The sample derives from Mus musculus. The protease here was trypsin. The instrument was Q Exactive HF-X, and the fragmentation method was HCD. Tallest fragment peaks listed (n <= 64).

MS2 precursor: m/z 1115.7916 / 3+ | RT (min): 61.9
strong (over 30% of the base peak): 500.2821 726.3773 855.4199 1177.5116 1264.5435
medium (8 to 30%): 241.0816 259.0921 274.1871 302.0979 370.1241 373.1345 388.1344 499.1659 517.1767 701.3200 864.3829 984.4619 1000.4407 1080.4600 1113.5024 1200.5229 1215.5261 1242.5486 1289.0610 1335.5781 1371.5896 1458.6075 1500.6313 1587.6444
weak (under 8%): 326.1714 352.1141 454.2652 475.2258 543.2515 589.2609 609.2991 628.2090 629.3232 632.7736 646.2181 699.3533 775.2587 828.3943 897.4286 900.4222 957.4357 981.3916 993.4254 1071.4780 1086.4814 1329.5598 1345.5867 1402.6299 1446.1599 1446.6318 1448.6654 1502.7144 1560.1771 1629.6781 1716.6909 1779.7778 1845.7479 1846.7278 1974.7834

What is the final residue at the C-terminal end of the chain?
Valine (V).

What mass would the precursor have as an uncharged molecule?
Neutral mass = 3 × (m/z − 1.00728) = 3344.353 Da.

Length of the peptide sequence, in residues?
A total of 29 residues.

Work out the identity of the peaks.
  274.1871 y2
  500.2821 y4
  629.3232 y5
  726.3773 y6
  855.4199 y7
  984.4619 y8
  1113.5024 y9
  1242.5486 y10
  1371.5896 y11
  1500.6313 y12
  1629.6781 y13
  302.0979 b3
  373.1345 b4
  897.4286 b9
  1000.4407 b10
  1071.4780 b11
  1200.5229 b12
  1329.5598 b13
  1458.6075 b14
  1587.6444 b15
  1716.6909 b16
  1974.7834 b18
  241.0816 int(EE-H2O)
  259.0921 int(EE)
  326.1714 int(PLD)
  370.1241 int(EEE-H2O)
  388.1344 int(EEE)
  454.2652 int(PLDK)
  517.1767 int(EEEE)
  609.2991 int(PEPER)

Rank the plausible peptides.
DGEAPLDKACAEEEEEEEEEEEEPEPERV - very high, 99%
Another precursor seems to contribute: NLNNSNLFSPVNHDSEDLASPSEYPENGER (3+), giving y4 475.2258, b5 543.2515, y6 701.3200, y7 864.3829, y8 993.4254, y9 1080.4600, y10 1177.5116, y11 1264.5435, y12 1335.5781, y13 1448.6654